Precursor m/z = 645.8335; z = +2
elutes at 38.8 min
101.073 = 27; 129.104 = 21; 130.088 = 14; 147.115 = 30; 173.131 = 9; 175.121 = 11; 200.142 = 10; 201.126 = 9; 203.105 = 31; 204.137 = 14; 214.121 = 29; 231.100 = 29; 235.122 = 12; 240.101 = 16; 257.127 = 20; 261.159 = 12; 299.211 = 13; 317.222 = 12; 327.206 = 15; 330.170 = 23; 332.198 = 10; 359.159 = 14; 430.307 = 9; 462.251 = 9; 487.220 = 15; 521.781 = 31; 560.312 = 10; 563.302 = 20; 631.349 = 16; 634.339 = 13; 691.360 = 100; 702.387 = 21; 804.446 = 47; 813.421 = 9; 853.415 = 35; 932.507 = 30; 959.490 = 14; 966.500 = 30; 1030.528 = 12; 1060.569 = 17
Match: TEQQLGATTWR, 0.99
Monoisotopic mass: 1289.6364 Da
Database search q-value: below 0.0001
Source protein: PASTA domain-containing protein (KII88_03800, A0AB35FYF2)
Position in protein: 391-401
Measured neutral mass: 1289.652 Da
Matched peaks:
101.073 = 27 (imm. Q); 129.104 = 21 (n/a); 130.088 = 14 (n/a); 147.115 = 30 (n/a); 173.131 = 9 (n/a); 175.121 = 11 (y1+); 200.142 = 10 (n/a); 201.126 = 9 (n/a); 203.105 = 31 (a2+); 204.137 = 14 (n/a); 214.121 = 29 (n/a); 231.100 = 29 (b2+); 235.122 = 12 (n/a); 240.101 = 16 (n/a); 257.127 = 20 (int. QQ); 261.159 = 12 (n/a); 299.211 = 13 (n/a); 317.222 = 12 (n/a); 327.206 = 15 (n/a); 330.170 = 23 (n/a); 332.198 = 10 (n/a); 359.159 = 14 (b3+); 430.307 = 9 (n/a); 462.251 = 9 (y3+); 487.220 = 15 (b4+); 521.781 = 31 (y9-H2O++); 560.312 = 10 (n/a); 563.302 = 20 (y4+); 631.349 = 16 (n/a); 634.339 = 13 (y5+); 691.360 = 100 (y6+); 702.387 = 21 (n/a); 804.446 = 47 (y7+); 813.421 = 9 (n/a); 853.415 = 35 (n/a); 932.507 = 30 (y8+); 959.490 = 14 (n/a); 966.500 = 30 (n/a); 1030.528 = 12 (n/a); 1060.569 = 17 (y9+)

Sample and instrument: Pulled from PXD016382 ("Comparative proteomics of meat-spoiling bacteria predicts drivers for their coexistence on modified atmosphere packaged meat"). Conditions of this sample: material: bacterial cells; medium: meat simulation medium; time: exponential growth phase. Proteins were subjected to digestion with trypsin. The mass spectrometer used was Q Exactive HF-X, with HCD as the fragmentation method.